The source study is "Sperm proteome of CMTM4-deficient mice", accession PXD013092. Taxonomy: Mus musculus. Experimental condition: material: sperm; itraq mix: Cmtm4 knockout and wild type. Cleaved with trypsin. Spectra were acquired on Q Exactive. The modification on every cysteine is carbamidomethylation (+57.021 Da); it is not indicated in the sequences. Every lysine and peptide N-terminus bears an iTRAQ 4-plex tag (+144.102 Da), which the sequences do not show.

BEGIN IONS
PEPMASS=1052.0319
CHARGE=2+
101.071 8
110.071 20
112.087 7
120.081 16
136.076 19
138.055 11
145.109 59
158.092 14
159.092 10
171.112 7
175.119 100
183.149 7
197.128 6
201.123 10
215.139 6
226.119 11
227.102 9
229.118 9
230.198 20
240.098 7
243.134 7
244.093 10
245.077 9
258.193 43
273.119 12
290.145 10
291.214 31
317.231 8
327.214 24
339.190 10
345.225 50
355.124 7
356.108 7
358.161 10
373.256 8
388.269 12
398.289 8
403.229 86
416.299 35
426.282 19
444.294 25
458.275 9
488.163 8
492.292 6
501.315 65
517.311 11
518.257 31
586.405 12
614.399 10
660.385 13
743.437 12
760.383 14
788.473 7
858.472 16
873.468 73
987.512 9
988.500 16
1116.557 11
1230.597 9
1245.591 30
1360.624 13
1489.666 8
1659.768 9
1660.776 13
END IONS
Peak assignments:
175.119  y1
290.145  y2
403.229  y3
518.257  y4
760.383  y6
873.468  y7
988.500  y8
1116.557  y9
1245.591  y10
1360.624  y11
1489.666  y12
1659.768  y14
258.193  b1
345.225  b2
444.294  b3
501.315  b4
614.399  b5
743.437  b6
858.472  b7
987.512  b8
1230.597  b10
158.092  y1-NH3
273.119  y2-NH3
327.214  b2-H2O
426.282  b3-H2O
230.198  a1
317.231  a2
416.299  a3
586.405  a5
171.112  internal GL
201.123  internal DL-CO
215.139  internal LE-CO
229.118  internal DL
243.134  internal LE
244.093  internal QD
245.077  internal ED
358.161  internal LED
488.163  internal DEQD
101.071  Imm-Q
112.087  Imm-R-NH3
145.109  intact tag
1660.776  y14 isotope
Top hit: LSVGLEDEQDLLEDLDR - 0.99
Mods: only the fixed ones | Calculated mass: 2102.0501 Da | Matched intensity: 79% | Cleavages seen: 15 of 16 | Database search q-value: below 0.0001 | Taxon: Mus musculus | Precursor neutral mass: 2102.049 Da